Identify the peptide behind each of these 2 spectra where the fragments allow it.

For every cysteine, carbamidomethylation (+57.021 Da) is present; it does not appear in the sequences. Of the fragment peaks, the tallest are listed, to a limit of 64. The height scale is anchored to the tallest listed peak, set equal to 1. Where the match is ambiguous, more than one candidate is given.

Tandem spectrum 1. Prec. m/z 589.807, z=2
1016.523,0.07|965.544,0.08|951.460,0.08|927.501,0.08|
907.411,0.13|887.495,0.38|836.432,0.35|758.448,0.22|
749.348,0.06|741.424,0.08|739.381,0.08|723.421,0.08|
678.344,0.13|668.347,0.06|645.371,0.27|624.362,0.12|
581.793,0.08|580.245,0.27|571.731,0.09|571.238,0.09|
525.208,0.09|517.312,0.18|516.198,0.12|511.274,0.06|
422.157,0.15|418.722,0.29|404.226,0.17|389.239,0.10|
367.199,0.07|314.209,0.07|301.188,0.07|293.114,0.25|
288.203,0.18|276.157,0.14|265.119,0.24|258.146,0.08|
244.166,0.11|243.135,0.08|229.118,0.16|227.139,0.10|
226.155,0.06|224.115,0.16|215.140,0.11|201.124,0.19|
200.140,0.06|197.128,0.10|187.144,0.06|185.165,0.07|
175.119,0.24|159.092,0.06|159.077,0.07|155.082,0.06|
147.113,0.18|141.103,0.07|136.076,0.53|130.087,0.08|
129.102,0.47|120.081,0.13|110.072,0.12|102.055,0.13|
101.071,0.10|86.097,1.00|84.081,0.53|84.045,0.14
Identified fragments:
  175.119 y1 +R
  404.226 y4 +TAG
  517.312 y5 +I
  645.371 y6 +Q
  758.448 y7 +L
  887.495 y8 +E
  741.424 y7-NH3
  84.045 immonium E-H2O
  86.097 immonium L/I
  101.071 immonium Q
  102.055 immonium E
  136.076 immonium Y
Possible identities: {"YQELQITAGR": "85%"}
Matched intensity: 34% | Observed mass: 1177.599 Da

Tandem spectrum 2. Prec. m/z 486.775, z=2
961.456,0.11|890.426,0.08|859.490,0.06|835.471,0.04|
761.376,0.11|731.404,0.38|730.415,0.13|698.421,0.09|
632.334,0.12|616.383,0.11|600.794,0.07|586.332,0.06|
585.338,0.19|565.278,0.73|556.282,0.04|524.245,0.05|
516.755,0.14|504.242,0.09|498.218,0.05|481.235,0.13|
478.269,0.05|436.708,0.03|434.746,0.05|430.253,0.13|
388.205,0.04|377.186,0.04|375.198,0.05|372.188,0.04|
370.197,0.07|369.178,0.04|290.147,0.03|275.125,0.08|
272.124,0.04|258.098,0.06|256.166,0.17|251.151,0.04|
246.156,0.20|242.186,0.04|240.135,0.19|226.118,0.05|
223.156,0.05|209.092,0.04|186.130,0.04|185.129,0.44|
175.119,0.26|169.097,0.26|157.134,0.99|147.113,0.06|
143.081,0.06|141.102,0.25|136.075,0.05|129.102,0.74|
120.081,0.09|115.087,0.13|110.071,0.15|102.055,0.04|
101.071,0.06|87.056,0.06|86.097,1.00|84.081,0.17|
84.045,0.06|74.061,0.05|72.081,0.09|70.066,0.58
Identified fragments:
  175.119 y1 +R
  290.147 y2 +D
  585.338 y5 +PVV
  698.421 y6 +I
  835.471 y7 +H
  275.125 b2 +HH
  372.188 y3-NH3
  370.197 b3-H2O
  70.066 immonium P
  72.081 immonium V
  86.097 immonium L/I
  110.071 immonium H
Possible identities: {"HHIPVVDR": "75%"}
Observed mass: 971.535 Da

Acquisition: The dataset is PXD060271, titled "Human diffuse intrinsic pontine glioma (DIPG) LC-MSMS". Sample source (organism): Homo sapiens. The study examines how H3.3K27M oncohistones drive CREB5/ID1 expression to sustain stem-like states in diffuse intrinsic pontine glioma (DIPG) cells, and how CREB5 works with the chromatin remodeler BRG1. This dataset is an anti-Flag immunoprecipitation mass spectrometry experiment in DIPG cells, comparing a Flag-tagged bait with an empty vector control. Conditions of this sample: material: cells; extract: anti-Flag immunoprecipitation. Protein cleavage by trypsin. Mass spectrometer: Q Exactive HF. Fragmentation method: HCD.